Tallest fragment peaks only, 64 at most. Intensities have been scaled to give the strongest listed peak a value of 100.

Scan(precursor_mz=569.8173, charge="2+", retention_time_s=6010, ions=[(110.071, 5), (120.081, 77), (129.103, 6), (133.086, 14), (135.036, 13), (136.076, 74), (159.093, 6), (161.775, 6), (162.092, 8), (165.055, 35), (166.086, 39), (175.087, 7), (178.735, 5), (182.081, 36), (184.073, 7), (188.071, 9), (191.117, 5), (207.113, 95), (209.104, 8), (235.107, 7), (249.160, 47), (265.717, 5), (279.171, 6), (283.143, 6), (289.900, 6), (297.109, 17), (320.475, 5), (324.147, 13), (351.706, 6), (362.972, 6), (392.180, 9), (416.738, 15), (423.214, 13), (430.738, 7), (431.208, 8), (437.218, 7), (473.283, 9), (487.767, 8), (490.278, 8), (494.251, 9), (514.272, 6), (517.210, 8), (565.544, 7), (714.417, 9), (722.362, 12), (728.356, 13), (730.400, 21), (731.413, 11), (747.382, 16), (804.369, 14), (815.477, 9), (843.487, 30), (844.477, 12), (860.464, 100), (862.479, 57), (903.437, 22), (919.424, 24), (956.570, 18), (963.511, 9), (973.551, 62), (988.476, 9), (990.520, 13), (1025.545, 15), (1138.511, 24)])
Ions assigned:
166.086: y(1) +F
279.171: y(2) +L
862.479: y(7)
1025.545: y(8) +Y
490.278: b(4)
860.464: b(7) +LQE
430.738: b(7) 2+
973.551: b(8) +L
844.477: y(7)-H2O
249.160: a(2)
120.081: imm(F)
136.076: imm(Y)
Top candidate: LYGRLQELF
ID confidence: 99%
Mods: none | Formula: C54H83N13O14 | Bond coverage: 5 of 8 | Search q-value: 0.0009 | Organism: Homo sapiens | Measured neutral mass: 1137.620 Da | Stretches of unproven order: G3-R4, L5-E7

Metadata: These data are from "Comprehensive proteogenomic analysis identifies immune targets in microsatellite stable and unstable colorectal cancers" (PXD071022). The sample was prepared from Homo sapiens. Take into account that no protease digestion was applied to these peptides. Mass spectrometer: Orbitrap Ascend.